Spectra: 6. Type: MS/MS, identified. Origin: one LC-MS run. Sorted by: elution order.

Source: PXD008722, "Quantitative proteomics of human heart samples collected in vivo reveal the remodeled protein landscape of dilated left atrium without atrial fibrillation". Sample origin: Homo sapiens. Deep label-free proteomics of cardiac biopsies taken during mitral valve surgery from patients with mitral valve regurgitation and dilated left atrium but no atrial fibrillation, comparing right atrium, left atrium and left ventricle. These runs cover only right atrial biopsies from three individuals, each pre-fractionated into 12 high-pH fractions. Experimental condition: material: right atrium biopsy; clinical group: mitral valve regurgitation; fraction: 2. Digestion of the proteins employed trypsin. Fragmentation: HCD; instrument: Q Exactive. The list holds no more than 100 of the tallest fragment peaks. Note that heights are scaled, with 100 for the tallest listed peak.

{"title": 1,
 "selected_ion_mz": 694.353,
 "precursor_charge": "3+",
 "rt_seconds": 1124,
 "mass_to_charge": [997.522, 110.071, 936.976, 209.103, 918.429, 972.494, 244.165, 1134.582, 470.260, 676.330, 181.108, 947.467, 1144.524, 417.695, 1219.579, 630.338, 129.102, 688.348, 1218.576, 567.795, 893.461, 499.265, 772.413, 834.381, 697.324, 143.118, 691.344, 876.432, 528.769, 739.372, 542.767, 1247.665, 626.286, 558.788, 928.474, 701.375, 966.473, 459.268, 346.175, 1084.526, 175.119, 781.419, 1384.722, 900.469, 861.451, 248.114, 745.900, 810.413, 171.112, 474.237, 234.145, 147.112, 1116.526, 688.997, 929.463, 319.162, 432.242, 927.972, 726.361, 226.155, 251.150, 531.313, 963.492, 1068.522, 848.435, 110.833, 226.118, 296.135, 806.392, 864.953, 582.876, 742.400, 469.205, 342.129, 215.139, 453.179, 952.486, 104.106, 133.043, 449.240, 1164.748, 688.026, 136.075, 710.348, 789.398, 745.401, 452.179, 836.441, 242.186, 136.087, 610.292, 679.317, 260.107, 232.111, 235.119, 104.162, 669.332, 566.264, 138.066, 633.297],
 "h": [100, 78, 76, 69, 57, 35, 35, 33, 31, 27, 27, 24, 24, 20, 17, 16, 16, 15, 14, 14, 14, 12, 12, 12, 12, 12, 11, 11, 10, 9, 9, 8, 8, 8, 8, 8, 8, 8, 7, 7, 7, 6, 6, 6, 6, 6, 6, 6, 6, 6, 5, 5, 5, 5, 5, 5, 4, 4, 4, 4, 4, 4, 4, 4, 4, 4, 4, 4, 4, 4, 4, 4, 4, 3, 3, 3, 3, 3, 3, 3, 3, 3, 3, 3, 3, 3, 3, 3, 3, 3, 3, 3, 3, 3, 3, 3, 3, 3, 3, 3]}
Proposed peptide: HASGGSTVHIHPQAAPVVC[Carbamidomethyl]R
ID confidence: 99%
Modified residues: carbamidomethylation on C19; Protein's organism: Homo sapiens; Neutral mass: 2080.037 Da
Matched peaks: immonium H at 110.07, immonium C(cam) at 133.04, y1+ at 175.12, a2+ at 181.11, b2+ at 209.10, PQ internal at 226.12, VC[Carbamidomethyl]-CO internal at 232.11, HP internal at 235.12, HI internal at 251.15, VC[Carbamidomethyl] internal at 260.11, b3+ at 296.14, b9++ at 417.70, b10++ at 474.24, y9++ at 499.27, b11++ at 542.77, y10++ at 567.80, y5+ at 630.34, a8+ at 669.33, b8-H2O+ at 679.32, parent-H2O+++ at 688.35, b8+ at 697.32, y6+ at 701.38, b15++ at 726.36, y13++ at 742.40, y7+ at 772.41, a9+ at 806.39, b9+ at 834.38, y15++ at 836.44, y16++ at 864.95, y17++ at 893.46, y8+ at 900.47, y18-H2O++ at 927.97, y18-H2O++ M+1 at 928.47, b10-H2O+ at 929.46, y18++ at 936.98, b10+ at 947.47, y19-H2O++ at 963.49, y19++ at 972.49, y9+ at 997.52, b11+ at 1084.53, y10+ at 1134.58, y11+ at 1247.67, y12+ at 1384.72

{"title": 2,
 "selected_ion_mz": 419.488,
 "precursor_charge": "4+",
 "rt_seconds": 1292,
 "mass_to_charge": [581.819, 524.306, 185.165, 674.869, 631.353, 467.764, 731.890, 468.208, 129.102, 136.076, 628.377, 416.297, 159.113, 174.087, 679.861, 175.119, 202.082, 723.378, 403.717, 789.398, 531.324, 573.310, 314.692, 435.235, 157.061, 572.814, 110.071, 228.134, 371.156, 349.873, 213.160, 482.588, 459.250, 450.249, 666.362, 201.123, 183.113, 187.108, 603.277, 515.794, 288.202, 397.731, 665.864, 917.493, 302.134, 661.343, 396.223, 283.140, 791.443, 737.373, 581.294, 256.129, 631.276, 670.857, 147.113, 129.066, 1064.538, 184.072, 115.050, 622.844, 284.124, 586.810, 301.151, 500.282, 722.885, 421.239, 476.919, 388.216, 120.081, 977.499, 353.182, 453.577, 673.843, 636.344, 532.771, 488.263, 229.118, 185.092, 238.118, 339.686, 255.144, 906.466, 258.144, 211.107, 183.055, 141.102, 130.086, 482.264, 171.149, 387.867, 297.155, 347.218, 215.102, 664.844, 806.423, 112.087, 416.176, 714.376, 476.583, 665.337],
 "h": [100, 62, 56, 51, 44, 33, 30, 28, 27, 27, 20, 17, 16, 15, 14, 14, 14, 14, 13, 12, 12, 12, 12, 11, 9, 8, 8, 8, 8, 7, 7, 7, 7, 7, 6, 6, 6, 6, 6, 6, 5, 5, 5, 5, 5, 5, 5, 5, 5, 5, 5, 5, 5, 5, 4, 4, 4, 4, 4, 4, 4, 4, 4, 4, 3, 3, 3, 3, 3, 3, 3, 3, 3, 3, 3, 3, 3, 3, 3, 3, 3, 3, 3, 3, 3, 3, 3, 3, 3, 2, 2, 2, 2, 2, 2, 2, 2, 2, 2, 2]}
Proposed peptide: VINSVDIKQSRPYR
ID confidence: 99%
Modified residues: none; Protein's organism: Homo sapiens; Neutral mass: 1673.923 Da
Matched peaks: immonium R-NH3 at 112.09, immonium Y at 136.08, SV-CO internal at 159.11, NS-CO internal at 174.09, y1+ at 175.12, NS-H2O internal at 184.07, a2+ at 185.17, SV internal at 187.11, DI-CO internal at 201.12, NS internal at 202.08, b2+ at 213.16, VD internal at 215.10, IN internal at 228.13, DI internal at 229.12, NSV-H2O internal at 283.14, SVD-H2O internal at 284.12, NSV internal at 301.15, SVD internal at 302.13, y5++ at 339.69, y8+++ at 349.87, y9+++ at 388.22, b4-H2O+ at 396.22, y6++ at 403.72, NSVD internal at 416.18, y10+++ at 421.24, y3+ at 435.24, y11+++ at 450.25, y7-NH3++ at 459.25, y7++ at 467.76, y12+++ at 488.26, y8-NH3++ at 515.79, y8++ at 524.31, y9-H2O++ at 572.81, y9-NH3++ at 573.31, y9++ at 581.82, y10-NH3++ at 622.84, y10++ at 631.35, y5-NH3+ at 661.34, y11-H2O++ at 665.86, y11-NH3++ at 666.36, y11++ at 674.87, y12-H2O++ at 722.89, y12-NH3++ at 723.38, y12++ at 731.89, y6-NH3+ at 789.40, y6+ at 806.42, y7-NH3+ at 917.49

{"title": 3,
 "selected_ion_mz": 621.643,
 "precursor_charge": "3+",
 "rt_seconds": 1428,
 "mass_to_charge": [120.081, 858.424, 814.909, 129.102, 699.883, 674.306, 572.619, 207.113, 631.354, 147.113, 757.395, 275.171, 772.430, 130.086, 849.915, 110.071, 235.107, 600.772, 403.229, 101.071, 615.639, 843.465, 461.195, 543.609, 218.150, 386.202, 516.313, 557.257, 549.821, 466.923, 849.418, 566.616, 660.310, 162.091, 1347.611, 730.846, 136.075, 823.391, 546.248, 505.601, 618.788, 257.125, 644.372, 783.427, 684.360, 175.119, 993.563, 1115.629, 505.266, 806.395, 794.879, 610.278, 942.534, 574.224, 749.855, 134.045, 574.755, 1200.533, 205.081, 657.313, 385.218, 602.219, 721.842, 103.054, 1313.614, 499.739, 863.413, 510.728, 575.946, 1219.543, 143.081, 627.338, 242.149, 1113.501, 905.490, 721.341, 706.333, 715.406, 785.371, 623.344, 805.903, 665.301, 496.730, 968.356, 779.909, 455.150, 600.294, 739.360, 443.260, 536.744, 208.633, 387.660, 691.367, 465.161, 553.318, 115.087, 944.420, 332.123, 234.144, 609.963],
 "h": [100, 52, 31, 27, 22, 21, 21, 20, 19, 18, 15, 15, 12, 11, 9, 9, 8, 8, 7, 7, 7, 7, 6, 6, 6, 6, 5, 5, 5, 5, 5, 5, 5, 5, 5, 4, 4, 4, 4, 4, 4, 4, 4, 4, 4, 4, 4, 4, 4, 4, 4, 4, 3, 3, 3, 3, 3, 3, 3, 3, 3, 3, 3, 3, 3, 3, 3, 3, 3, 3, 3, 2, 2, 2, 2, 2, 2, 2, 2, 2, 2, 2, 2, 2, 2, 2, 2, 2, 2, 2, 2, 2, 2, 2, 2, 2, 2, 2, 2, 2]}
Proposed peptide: FSDDHYRVAGAQIQGAK
ID confidence: 99%
Modified residues: none; Protein's organism: Homo sapiens; Neutral mass: 1861.907 Da
Matched peaks: immonium Q at 101.07, immonium H at 110.07, immonium F at 120.08, y1-H2O+ at 129.10, y1-NH3+ at 130.09, immonium Y at 136.08, y1+ at 147.11, a2+ at 207.11, y2+ at 218.15, b2+ at 235.11, QI internal at 242.15, GAQ internal at 257.13, y3+ at 275.17, b3-H2O+ at 332.12, y4-H2O+ at 385.22, y4-NH3+ at 386.20, y4+ at 403.23, SDDH internal at 455.15, b7++ at 461.20, b4+ at 465.16, y14+++ at 505.27, y14+++ M+1 at 505.60, b8++ at 510.73, y5+ at 516.31, y15+++ at 543.61, b9++ at 546.25, y11++ at 549.82, y16+++ at 572.62, a5+ at 574.22, b10++ at 574.76, b5+ at 602.22, b11++ at 610.28, parent-H2O+++ at 615.64, y12++ at 631.35, y6+ at 644.37, b12-H2O++ at 665.30, b12++ at 674.31, y13-NH3++ at 691.37, y13++ at 699.88, y7+ at 715.41, b13-H2O++ at 721.84, b13++ at 730.85, y14++ at 757.40, y8+ at 772.43, b14++ at 794.88, y15-H2O++ at 805.90, y15-NH3++ at 806.40, y15++ at 814.91, b15++ at 823.39, y9+ at 843.47, y16-H2O++ at 849.42, y16-H2O++ M+1 at 849.92, y16++ at 858.42, y10+ at 942.53, b11+ at 1219.54, b12+ at 1347.61

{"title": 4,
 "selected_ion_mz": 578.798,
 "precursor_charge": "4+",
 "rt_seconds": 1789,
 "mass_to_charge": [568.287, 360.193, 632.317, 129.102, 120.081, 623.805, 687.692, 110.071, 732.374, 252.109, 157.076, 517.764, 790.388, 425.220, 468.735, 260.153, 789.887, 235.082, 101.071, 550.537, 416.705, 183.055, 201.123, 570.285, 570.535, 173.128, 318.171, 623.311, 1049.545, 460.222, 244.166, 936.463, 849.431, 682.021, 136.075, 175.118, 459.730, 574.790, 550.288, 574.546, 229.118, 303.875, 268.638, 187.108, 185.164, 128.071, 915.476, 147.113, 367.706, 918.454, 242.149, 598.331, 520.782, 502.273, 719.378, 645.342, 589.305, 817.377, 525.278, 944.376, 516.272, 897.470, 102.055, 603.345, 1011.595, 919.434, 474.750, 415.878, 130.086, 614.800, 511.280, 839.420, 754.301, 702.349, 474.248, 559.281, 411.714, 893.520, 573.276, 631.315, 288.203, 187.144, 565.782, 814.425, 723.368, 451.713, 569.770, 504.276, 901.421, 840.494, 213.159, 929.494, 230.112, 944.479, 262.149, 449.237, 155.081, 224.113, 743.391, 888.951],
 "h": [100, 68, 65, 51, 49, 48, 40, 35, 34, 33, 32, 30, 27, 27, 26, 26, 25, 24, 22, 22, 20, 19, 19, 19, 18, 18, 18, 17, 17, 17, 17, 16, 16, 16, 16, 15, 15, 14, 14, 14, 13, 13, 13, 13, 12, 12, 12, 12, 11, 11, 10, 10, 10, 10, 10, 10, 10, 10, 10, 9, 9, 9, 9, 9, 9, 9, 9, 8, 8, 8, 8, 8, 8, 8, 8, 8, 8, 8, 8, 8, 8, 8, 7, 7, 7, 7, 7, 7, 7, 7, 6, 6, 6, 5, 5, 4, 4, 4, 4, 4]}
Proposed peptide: NHQRVVDSLQTSLDAETRSR
ID confidence: 99%
Modified residues: none; Protein's organism: Homo sapiens; Neutral mass: 2311.163 Da
Matched peaks: immonium Q at 101.07, immonium E at 102.06, immonium H at 110.07, SL-CO internal at 173.13, y1+ at 175.12, SL internal at 201.12, a2+ at 224.11, LD internal at 229.12, QT internal at 230.11, b2-NH3+ at 235.08, LQ internal at 242.15, b2+ at 252.11, y4++ at 260.15, y2+ at 262.15, b4++ at 268.64, b5++ at 318.17, y6++ at 360.19, b6++ at 367.71, b7-NH3++ at 416.71, b7++ at 425.22, b8-H2O++ at 459.73, b8-NH3++ at 460.22, b8++ at 468.74, y8++ at 474.25, y8++ M+1 at 474.75, y4-NH3+ at 502.27, b9-H2O++ at 516.27, y9++ at 517.76, b9++ at 525.28, y19++++ at 550.29, y19++++ M+1 at 550.54, y10-H2O++ at 559.28, y10++ at 568.29, b10++ at 589.31, y11-H2O++ at 623.31, y11-NH3++ at 623.81, y5-NH3+ at 631.32, y11++ at 632.32, y18+++ at 687.69, y6-NH3+ at 702.35, y6+ at 719.38, y13-H2O++ at 723.37, y13++ at 732.37, y14++ at 789.89, y14++ M+1 at 790.39, y7-NH3+ at 817.38, y15++ at 839.42, b7+ at 849.43, y16++ at 888.95, b8-H2O+ at 918.45, b8-NH3+ at 919.43, b8+ at 936.46, b9+ at 1049.55

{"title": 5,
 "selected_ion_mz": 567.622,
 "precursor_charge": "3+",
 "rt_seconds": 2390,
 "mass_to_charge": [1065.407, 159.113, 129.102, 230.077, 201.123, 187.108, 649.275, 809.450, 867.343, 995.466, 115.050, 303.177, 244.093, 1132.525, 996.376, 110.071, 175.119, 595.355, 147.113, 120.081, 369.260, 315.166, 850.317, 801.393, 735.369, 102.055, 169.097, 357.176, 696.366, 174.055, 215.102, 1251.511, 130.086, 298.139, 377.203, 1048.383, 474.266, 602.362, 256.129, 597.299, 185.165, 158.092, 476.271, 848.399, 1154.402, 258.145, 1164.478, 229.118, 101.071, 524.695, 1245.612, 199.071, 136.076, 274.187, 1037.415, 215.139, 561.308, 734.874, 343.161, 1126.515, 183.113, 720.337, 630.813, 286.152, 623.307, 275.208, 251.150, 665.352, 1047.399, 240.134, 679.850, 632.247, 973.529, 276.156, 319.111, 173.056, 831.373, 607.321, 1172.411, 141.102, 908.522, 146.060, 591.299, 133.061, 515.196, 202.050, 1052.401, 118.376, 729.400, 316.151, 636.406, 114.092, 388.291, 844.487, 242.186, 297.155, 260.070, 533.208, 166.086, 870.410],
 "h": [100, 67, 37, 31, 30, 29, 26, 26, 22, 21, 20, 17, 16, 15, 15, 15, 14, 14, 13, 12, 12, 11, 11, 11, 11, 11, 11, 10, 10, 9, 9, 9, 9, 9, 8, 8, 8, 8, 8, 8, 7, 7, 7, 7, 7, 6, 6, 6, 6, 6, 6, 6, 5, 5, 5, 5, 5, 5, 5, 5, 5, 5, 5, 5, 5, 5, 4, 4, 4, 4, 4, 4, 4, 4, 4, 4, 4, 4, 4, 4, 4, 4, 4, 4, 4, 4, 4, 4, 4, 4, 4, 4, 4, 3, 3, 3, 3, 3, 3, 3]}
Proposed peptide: VDQLLHFQEDVTEK
ID confidence: 99%
Modified residues: none; Protein's organism: Homo sapiens; Neutral mass: 1699.844 Da
Matched peaks: immonium Q at 101.07, immonium E at 102.06, immonium H at 110.07, immonium F at 120.08, y1-H2O+ at 129.10, y1-NH3+ at 130.09, y1+ at 147.11, a2+ at 187.11, b2+ at 215.10, y2-H2O+ at 258.15, y2+ at 276.16, DVT-H2O internal at 298.14, a3+ at 315.17, DVT internal at 316.15, b3+ at 343.16, DQL internal at 357.18, y3+ at 377.20, y4+ at 476.27, y5+ at 591.30, y10++ at 623.31, y11++ at 679.85, y6+ at 720.34, y12-H2O++ at 734.87, y12-NH3++ at 735.37, y13++ at 801.39, y7-NH3+ at 831.37, y7+ at 848.40, y8+ at 995.47, y9+ at 1132.53, y10+ at 1245.61

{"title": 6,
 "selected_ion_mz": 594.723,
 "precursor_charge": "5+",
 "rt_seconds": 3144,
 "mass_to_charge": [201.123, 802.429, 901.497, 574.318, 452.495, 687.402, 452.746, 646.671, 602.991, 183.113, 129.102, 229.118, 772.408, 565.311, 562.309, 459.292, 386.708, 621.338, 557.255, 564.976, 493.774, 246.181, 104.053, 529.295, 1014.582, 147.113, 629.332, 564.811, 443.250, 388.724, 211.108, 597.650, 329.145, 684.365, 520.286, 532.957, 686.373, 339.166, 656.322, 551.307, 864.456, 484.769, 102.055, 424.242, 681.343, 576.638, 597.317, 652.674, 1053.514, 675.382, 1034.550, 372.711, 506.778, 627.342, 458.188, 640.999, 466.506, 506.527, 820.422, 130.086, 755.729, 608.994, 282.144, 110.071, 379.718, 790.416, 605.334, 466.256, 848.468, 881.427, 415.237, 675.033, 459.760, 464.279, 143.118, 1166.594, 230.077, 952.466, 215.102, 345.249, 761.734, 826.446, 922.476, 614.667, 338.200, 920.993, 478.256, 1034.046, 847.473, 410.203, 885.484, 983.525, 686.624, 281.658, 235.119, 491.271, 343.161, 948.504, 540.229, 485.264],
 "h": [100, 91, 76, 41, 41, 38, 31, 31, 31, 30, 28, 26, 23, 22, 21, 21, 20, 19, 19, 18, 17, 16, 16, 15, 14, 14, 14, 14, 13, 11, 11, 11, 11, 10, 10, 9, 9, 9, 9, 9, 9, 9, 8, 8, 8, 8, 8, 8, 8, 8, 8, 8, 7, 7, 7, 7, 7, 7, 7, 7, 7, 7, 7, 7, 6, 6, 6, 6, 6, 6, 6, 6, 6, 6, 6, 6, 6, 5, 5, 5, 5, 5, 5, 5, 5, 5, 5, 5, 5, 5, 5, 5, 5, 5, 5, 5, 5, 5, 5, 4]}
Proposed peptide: EVAGAKPHITAAEGKLHNMIVDLDNVVK
ID confidence: 99%
Modified residues: none; Protein's organism: Homo sapiens; Neutral mass: 2968.579 Da
Matched peaks: a1+ at 102.06, immonium M at 104.05, immonium H at 110.07, y1-H2O+ at 129.10, y1-NH3+ at 130.09, y1+ at 147.11, a2+ at 201.12, b2-H2O+ at 211.11, VD internal at 215.10, b2+ at 229.12, DN internal at 230.08, PH internal at 235.12, y2+ at 246.18, b3-H2O+ at 282.14, DNV internal at 329.15, b4-H2O+ at 339.17, LDN internal at 343.16, y3+ at 345.25, b8-H2O++ at 386.71, b5-H2O+ at 410.20, b9-H2O++ at 443.25, DLDN internal at 458.19, y4+ at 459.29, b10-H2O++ at 493.77, PHITA internal at 520.29, b11-H2O++ at 529.30, b12-H2O++ at 564.81, y5+ at 574.32, b18+++ at 608.99, b13-H2O++ at 629.33, b19+++ at 652.67, y6+ at 687.40, b22+++ at 761.73, b8-H2O+ at 772.41, b8+ at 790.42, y7+ at 802.43, b9-H2O+ at 885.48, y8+ at 901.50, y18++ at 983.53, y9+ at 1014.58, y19++ at 1034.05, y19++ M+1 at 1034.55